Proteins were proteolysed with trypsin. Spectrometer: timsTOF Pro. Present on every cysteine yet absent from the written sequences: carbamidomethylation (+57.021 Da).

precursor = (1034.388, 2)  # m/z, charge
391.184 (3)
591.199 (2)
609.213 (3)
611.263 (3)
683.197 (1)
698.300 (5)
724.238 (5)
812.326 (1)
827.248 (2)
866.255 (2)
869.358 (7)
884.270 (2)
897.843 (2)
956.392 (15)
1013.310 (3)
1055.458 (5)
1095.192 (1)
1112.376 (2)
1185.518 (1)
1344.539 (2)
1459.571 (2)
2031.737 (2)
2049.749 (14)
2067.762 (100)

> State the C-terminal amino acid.
Lysine, i.e. K.

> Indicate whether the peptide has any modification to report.
No, nothing to report.

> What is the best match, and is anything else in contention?
ADSGDYDCEVSGNSGYDEK
Confidence: secure, 99%
Alternatives: none

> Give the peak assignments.
y3 at 391.184 | b6-18 at 591.199 | b6 at 609.213 | y5 at 611.263 | y6 at 698.300 | b7 at 724.238 | y7 at 812.326 | b8-18 at 866.255 | y8 at 869.358 | b8 at 884.270 | y16^2 at 897.843 | y9 at 956.392 | b9 at 1013.310 | y10 at 1055.458 | b10 at 1112.376 | y12 at 1344.539 | y13 at 1459.571 | precursor at 2067.762

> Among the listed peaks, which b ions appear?
b6, b7, b8, b9 and b10.

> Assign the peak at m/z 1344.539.
That peak, m/z 1344.539, is y12: the last 12 residues (CEVSGNSGYDEK), charge 1+.

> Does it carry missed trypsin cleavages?
None were missed.

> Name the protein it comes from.
Junctional adhesion molecule A (f11r.2, A0A9Q9Y152, Cyprinus carpio), residues 96 to 114; it is shared, with other genes numbering 4.